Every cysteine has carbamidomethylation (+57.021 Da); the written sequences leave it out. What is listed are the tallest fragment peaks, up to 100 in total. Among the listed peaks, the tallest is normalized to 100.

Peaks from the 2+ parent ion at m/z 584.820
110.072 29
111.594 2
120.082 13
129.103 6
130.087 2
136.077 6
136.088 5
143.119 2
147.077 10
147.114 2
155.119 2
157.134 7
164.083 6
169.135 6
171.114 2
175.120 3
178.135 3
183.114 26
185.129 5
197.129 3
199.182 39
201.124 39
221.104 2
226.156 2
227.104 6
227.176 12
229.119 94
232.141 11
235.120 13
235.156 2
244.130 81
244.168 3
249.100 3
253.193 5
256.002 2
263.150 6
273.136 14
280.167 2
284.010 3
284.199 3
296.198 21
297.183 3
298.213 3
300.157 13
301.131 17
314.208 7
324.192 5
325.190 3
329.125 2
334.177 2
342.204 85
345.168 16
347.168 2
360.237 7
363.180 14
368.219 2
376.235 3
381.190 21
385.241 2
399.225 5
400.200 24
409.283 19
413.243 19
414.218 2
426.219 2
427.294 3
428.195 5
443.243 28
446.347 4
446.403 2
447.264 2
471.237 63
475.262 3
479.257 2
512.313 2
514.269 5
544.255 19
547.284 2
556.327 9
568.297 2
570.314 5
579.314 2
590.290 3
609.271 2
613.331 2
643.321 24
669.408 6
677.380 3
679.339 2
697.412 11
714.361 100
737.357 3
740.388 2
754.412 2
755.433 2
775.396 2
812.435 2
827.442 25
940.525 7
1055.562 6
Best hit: IDLIAVYHPQ (high, 90%)
Modified residues: none; Calculated mass: 1167.6288 Da; Backbone bonds with an ion: 9 of 9; Taxon: Homo sapiens; Neutral mass: 1167.625 Da
Peaks accounted for: y6 = 714.361 | b2 = 229.119 | b3 = 342.204 | y2 = 244.130 | AVYH internal = 471.237 | LI-CO internal = 199.182 | a2 = 201.124 | Imm-H = 110.072 | y7 = 827.442 | VYH internal = 400.200 | y5 = 643.321 | y3 = 381.190 | y4 = 544.255 | DLIA internal = 413.243 | YH internal = 301.131 | y3-H2O = 363.180 | YH-CO internal = 273.136 | HP internal = 235.120 | LI internal = 227.176 | y1 = 147.077 | a3 = 314.208 | y8 = 940.525 | IA-CO internal = 157.134 | Imm-Y = 136.077 | y2-NH3 = 227.104 | y9 = 1055.562 | b3-H2O = 324.192 | IA internal = 185.129 | LIA internal = 298.213 | IAV internal = 284.199 | IAVY internal = 447.264 | AVY internal = 334.177
Probably co-isolated: LGTDYRLHLSPVQIFDDGRK [z=4] - y1 = 147.114 | b2 = 171.114 | y3 = 360.237 | y4 = 475.262 | y5 = 590.290 | y6 = 737.357

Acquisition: Species of origin: Homo sapiens. Peptide fragmentation: HCD.